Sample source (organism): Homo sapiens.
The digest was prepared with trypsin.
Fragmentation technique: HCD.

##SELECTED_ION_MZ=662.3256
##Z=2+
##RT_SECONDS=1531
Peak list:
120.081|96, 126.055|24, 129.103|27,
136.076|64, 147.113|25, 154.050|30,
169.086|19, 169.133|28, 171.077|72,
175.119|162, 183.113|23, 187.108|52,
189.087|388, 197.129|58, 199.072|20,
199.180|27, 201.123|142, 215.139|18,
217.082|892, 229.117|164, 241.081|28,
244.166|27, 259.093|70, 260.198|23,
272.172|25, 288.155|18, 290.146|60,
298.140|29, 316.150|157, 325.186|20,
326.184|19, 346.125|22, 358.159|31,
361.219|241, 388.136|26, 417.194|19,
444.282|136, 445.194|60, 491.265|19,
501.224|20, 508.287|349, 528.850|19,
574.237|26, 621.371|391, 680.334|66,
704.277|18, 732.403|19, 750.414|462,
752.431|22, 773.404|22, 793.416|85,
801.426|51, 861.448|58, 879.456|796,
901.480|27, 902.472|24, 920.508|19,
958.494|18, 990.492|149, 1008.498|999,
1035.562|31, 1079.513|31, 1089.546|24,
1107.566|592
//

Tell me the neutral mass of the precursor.
With 1.00728 as the proton mass, (m/z − 1.00728) × 2 = 1322.637 Da.

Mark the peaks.
y1 +R 175.119, y3 +SV 361.219, y4 +F 508.287, y5 +L 621.371, y6 +E 750.414, y7 +E 879.456, y8 +E 1008.498, y9 +V 1107.566, b2 +SQ[+0.9840] 217.082, b3 +V 316.150, b4 +E 445.194, b5 +E 574.237, y4-NH3 491.265, y6-H2O 732.403, y7-H2O 861.448, y8-H2O 990.492, y9-H2O 1089.546, b2-H2O 199.072, b3-H2O 298.140, a2 189.087, a3 288.155, a4 417.194, internal SV 187.108, internal Q[+0.9840]V-CO 201.123, internal Q[+0.9840]V 229.117, internal EE-H2O 241.081, internal EE 259.093, internal Q[+0.9840]VE 358.159, internal EEE 388.136, imm(F) 120.081

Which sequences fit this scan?
SQ[+0.9840]VEEELFSVR, very strong, 99%

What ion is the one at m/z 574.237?
The ion observed at m/z 574.237 is b5. It represents the first 5 residues (SQVEE), charge 1+.

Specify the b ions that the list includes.
b2, b3, b4 and b5.